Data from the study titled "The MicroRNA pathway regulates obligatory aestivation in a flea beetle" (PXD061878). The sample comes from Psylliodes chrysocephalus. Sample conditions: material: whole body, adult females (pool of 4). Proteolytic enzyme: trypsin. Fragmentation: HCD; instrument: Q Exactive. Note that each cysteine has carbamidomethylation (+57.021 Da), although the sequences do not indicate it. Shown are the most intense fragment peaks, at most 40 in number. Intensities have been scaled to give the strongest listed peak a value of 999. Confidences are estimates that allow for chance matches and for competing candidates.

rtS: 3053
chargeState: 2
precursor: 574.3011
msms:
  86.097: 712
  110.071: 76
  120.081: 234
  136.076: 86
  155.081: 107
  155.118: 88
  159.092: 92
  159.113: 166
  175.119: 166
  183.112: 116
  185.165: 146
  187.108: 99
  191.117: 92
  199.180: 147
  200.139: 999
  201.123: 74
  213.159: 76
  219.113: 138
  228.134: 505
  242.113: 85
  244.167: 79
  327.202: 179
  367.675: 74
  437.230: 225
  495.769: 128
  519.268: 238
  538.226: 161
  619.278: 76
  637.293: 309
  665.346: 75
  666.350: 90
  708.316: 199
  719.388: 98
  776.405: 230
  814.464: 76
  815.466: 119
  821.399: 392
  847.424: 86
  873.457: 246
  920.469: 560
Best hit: NIVICLMER [very strong]
Modified residues: only the fixed ones
Calculated monoisotopic mass: 1146.5889 Da
Bond coverage: 4 of 8
Protein's organism: Psylliodes chrysocephalus
Observed mass: 1146.588 Da
Order not shown by the fragments: N1-I2, C5-E8
Assigned peaks:
* 175.119 = y1
* 708.316 = y5
* 821.399 = y6
* 920.469 = y7
* 228.134 = b2
* 327.202 = b3
* 200.139 = a2
* 185.165 = internal IV-CO
* 213.159 = internal IV
* 86.097 = imm L/I